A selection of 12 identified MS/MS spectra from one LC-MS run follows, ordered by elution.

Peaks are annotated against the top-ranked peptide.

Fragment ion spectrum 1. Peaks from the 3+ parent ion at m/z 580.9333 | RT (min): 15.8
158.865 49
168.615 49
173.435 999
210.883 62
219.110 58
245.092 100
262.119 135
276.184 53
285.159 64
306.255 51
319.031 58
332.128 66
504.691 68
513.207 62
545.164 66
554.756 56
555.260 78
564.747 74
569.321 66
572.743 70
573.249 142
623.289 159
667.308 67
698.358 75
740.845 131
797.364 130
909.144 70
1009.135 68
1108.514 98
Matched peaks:
  245.092 b2-NH3
  262.119 b2
  285.159 y4 2+
  513.207 b9-H2O 2+
  554.756 y9 2+
  555.260 y9 2+ iso1
  569.321 y4
  623.289 y10 2+
  698.358 y5
  797.364 y13 2+
  1108.514 y9
Candidate sequences:
1) FNFSHGSHEEHKER	probable, 90%
Calculated mass: 1739.7764 Da
Protein: Pyruvate kinase (pyk, Q180P2)
Protein positions: 37-50

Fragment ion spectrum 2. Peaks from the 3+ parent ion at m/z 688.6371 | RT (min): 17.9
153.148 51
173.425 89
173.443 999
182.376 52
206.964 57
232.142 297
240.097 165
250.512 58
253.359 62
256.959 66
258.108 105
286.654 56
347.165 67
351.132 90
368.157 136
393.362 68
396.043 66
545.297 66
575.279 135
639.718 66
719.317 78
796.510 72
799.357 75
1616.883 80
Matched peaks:
  232.142 y2
  240.097 b2-H2O
  258.108 b2
  347.165 y3
  368.157 b3-H2O
  575.279 y5
Candidate sequences:
1) EQQELENNNDM(ox)KEVDGR	probable, 90%
Calculated mass: 2062.8862 Da
Protein: DNA primase (dnaG, Q18BX2)
Protein positions: 562-578

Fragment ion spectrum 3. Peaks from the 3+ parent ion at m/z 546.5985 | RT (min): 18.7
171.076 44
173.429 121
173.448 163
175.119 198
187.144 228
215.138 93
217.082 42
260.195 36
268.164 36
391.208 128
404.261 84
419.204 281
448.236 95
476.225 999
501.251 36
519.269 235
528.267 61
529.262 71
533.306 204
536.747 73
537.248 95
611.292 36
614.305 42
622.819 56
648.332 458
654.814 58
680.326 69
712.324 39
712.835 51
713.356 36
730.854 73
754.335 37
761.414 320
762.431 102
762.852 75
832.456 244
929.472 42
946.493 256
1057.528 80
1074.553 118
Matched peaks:
  175.119 y1
  187.144 a2
  215.138 b2
  217.082 internal TD
  404.261 y3
  529.262 y9-NH3 2+
  533.306 y4
  611.292 y10 2+
  622.819 y11-CH4SO 2+
  648.332 y5
  654.814 y11 2+
  680.326 y12-CH4SO 2+
  712.324 y12 2+
  730.854 y13-CH4SO 2+
  754.335 y13-NH3 2+
  761.414 y6
  762.852 y13 2+
  832.456 y7
  929.472 y8-NH3
  946.493 y8
  1057.528 y9-NH3
  1074.553 y9
Candidate sequences:
1) ITDSM(ox)QNAIDETKR	confident, 99%
Calculated mass: 1636.7726 Da
Protein: UvrABC system protein B (uvrB, Q180R0)
Protein positions: 554-567

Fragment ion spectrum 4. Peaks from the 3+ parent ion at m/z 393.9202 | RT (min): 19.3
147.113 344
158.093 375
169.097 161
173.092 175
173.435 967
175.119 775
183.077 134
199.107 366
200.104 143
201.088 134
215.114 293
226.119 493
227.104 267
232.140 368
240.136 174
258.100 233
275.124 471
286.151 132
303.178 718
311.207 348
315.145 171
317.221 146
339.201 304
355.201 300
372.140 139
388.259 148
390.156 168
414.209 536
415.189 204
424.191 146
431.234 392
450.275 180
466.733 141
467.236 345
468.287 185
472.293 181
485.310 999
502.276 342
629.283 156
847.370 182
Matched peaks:
  147.113 y1
  317.221 y3
  388.259 y4
  468.287 y5-NH3
  485.310 y5
Candidate sequences:
1) VKPEKIPAGIK	probable, 90%
Calculated mass: 1178.7387 Da
Protein: Homoserine kinase (thrB, Q185Q8)
Protein positions: 66-76

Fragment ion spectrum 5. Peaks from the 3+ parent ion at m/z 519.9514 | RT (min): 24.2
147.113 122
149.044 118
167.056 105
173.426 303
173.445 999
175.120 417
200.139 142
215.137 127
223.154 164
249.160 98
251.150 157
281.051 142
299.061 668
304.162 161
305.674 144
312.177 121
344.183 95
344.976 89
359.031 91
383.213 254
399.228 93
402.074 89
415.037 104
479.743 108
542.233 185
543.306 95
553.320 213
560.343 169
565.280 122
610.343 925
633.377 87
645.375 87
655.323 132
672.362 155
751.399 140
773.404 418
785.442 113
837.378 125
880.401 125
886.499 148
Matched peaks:
  175.120 y1
  200.139 b2
  215.137 internal TL
  305.674 y6 2+
  312.177 y2
  344.183 internal ETL
  383.213 y3
  543.306 b5
  553.320 y5
  610.343 y6
  655.323 b6-NH3
  672.362 b6
  773.404 y7
  785.442 b7
  886.499 y8
Candidate sequences:
1) AKETLEIYGGIAHR	confident, 99%
Calculated mass: 1556.8311 Da
Protein: GTP diphosphokinase (relA, Q183H8)
Protein positions: 161-174

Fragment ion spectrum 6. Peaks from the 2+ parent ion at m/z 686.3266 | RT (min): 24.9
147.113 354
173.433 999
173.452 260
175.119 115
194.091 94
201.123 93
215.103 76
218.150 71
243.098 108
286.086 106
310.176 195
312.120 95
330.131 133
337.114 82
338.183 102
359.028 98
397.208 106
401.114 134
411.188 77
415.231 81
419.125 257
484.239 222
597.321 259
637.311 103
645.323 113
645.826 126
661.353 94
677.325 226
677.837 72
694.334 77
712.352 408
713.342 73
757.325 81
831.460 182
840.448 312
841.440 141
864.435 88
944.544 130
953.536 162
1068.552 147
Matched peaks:
  147.113 y1
  201.123 internal LS
  286.086 b2-H2O
  310.176 y2
  397.208 y3
  401.114 b3-H2O
  419.125 b3
  484.239 y4
  597.321 y5
  677.325 precursor-H2O 2+
  694.334 y6-H2O
  712.352 y6
  757.325 b6-H2O
  840.448 y7
  953.536 y8
  1068.552 y9
Candidate sequences:
1) (ac)-M(ox)NDIKDLSSYK	confident, 99%
Calculated mass: 1370.6388 Da
Protein: Alpha-subunit of electron transfer flavoprotein (etfA1, Q188I8)
Protein positions: 1-11

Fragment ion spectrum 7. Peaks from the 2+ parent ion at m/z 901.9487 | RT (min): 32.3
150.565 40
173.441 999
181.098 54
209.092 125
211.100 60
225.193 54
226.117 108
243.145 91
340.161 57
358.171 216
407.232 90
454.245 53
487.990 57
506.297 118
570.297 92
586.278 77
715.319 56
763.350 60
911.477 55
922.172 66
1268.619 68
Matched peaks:
  226.117 b2-NH3
  243.145 b2
  340.161 b3-H2O
  358.171 b3
  407.232 y3
  506.297 y4-CH4SO
  570.297 y4
  586.278 b5
  763.350 b12-H2O 2+
Candidate sequences:
1) NKDIDIEEYIYM(ox)IK	probable, 90%
Calculated mass: 1801.8808 Da
Protein: Sporulation protein (CD630_27170, Q183F0)
Protein positions: 381-394

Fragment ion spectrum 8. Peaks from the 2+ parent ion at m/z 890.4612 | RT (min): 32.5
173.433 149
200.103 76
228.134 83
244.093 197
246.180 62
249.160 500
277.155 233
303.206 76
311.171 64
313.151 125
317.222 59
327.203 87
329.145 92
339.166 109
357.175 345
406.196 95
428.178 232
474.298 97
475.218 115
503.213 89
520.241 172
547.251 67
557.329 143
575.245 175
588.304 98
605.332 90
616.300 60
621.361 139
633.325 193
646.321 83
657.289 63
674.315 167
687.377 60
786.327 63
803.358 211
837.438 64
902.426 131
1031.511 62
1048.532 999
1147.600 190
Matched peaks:
  228.134 internal NL
  244.093 internal EN
  246.180 y2
  249.160 a2
  277.155 b2
  311.171 internal VPN
  313.151 internal PNT
  327.203 internal NLV
  339.166 internal IEN-H2O
  357.175 internal IEN
  406.196 b3
  428.178 internal PNTD
  474.298 y4
  503.213 b4-NH3
  520.241 b4
  575.245 internal PNTDF
  605.332 a5
  616.300 b5-NH3
  621.361 y5
  633.325 b5
  674.315 internal PNTDFV
  837.438 y7
  1031.511 y9-NH3
  1048.532 y9
  1147.600 y10
Candidate sequences:
1) YIENLVPNTDFVEVK	confident, 99%
Calculated mass: 1778.9091 Da
Protein: Endonuclease MutS2 (mutS2, Q189Q3)
Protein positions: 30-44

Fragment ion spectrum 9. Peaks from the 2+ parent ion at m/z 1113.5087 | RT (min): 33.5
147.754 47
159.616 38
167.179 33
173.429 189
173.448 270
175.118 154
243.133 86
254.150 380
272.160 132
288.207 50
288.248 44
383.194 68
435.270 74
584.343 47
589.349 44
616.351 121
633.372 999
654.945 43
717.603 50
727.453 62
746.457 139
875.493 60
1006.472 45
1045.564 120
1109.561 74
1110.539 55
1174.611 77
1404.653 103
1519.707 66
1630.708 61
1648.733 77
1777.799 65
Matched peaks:
  175.118 y1
  243.133 internal IE
  254.150 b3-H2O
  272.160 b3
  288.207 y2
  435.270 y3
  616.351 y5-NH3
  633.372 y5
  746.457 y6
  875.493 y7
  1045.564 y9-CH4SO
  1109.561 y9
  1174.611 y10-CH4SO
  1404.653 y12-CH4SO
  1648.733 y14-CH4SO
Candidate sequences:
1) ASIIEEDDDESM(ox)EIPTFLR	probable, 90%
Calculated mass: 2225.0046 Da
Protein: Cell division protein FtsZ (ftsZ, Q182X9)
Protein positions: 365-383

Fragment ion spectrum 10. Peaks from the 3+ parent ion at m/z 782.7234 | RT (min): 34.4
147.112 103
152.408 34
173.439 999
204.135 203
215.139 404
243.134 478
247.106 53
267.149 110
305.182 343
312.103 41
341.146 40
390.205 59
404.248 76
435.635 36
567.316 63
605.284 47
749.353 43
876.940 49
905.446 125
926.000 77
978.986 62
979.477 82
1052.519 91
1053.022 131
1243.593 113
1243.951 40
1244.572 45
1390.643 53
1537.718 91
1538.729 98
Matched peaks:
  147.112 y1
  204.135 y2
  215.139 a2
  243.134 b2
  305.182 y3
  390.205 b3
  404.248 y4
  567.316 y5
  876.940 y15 2+
  905.446 y16 2+
  978.986 y17 2+
  1052.519 y18 2+
  1053.022 y18 2+ iso1
Candidate sequences:
1) IEFFGDEVDRITEIDYVTGK	probable, 90%
Calculated mass: 2345.1427 Da
Protein: UvrABC system protein B (uvrB, Q180R0)
Protein positions: 212-231

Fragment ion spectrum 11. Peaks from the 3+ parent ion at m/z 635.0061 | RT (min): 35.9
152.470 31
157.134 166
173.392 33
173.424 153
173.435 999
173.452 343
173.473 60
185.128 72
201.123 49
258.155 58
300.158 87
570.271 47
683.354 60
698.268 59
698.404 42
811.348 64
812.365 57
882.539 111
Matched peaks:
  157.134 a2
  185.128 b2
  300.158 b3
  698.268 y5
  811.348 y6
  882.539 b8
Candidate sequences:
1) ALDILKLDPLLNM(ox)DM(ox)R	probable, 90%
Calculated mass: 1901.9955 Da
Protein: Nicotinate-nucleotide--dimethylbenzimidazole phosphoribosyltransferase (cobT, Q180T6)
Protein positions: 299-314

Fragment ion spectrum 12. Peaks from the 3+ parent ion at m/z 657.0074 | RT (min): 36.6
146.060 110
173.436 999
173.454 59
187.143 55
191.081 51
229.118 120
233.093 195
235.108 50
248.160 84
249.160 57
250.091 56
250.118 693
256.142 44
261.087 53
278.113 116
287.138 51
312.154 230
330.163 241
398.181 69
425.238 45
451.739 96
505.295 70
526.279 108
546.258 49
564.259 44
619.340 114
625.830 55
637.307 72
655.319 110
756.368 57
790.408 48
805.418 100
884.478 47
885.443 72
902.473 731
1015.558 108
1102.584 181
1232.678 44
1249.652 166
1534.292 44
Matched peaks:
  229.118 internal LD
  235.108 internal FS
  248.160 y2
  250.118 a2
  261.087 b2-NH3
  278.113 b2
  312.154 internal LDT-H2O
  330.163 internal LDT
  398.181 internal PWN
  451.739 y7 2+
  505.295 y4
  526.279 internal PWNK
  619.340 y5
  655.319 internal PWNKE
  756.368 internal PWNKET
  805.418 y6
  885.443 y7-NH3
  902.473 y7
  1015.558 y8
  1102.584 y9
  1249.652 y10
Candidate sequences:
1) NYLDTIFSLPWNKETK	confident, 99%
Calculated mass: 1967.9993 Da
Protein: Lon protease (lon, Q180E4)
Protein positions: 299-314

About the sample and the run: The sample was sourced from Clostridioides difficile 630. Bait RNAs coupled to adaptor-biotin streptavidin Dynabeads M-270; lysate applied, washed, eluted with LDS sample buffer; LC-MS/MS on Orbitrap Fusion. The sample: strain: 630; material: cell lysate; extract: RNA-bait pull-down eluate (streptavidin beads). The peptides come from proteins digested with trypsin. MS instrument: Orbitrap Fusion | fragmentation: HCD.